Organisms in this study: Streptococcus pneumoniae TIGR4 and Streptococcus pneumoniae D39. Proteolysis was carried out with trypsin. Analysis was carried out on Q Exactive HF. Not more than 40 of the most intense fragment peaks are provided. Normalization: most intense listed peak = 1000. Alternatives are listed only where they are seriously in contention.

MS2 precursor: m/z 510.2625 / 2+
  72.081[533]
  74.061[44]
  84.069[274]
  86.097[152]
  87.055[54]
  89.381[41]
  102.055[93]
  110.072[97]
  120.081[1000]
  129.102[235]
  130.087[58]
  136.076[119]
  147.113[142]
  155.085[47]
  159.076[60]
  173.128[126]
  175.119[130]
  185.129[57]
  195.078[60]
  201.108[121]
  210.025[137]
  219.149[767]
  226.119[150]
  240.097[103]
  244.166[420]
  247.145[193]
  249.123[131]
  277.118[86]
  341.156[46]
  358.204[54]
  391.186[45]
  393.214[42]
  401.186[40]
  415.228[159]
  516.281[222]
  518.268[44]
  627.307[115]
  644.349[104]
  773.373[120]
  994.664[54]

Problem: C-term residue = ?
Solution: K (lysine).

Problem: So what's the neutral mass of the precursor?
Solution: The value is 1018.510 Da, the product of (m/z − 1.00728) and 2.

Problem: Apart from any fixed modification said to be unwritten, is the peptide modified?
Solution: None to report.

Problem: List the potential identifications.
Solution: VFEQTGNPK, secure

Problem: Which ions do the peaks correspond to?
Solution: [(72.081, "immonium V"), (74.061, "immonium T"), (87.055, "immonium N"), (102.055, "immonium E"), (120.081, "immonium F"), (129.102, "y1-18"), (130.087, "y1-17"), (147.113, "y1"), (159.076, "internal-TG"), (219.149, "a2"), (244.166, "y2"), (247.145, "b2"), (249.123, "internal-FE-28"), (277.118, "internal-FE"), (358.204, "y3"), (415.228, "y4"), (516.281, "y5"), (627.307, "y6-17"), (773.373, "y7")]

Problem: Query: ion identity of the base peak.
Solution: Peak at m/z 120.081, assigned immonium F: the immonium ion of phenylalanine.

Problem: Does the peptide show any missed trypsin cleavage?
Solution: No site was missed.

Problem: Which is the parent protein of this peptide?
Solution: Phenylalanine--tRNA ligase beta subunit (pheT, Q97S34, Streptococcus pneumoniae), residues 581 to 589.

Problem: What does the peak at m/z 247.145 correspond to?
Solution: Peak m/z 247.145 -> b2: the first 2 residues (VF), charge 1+.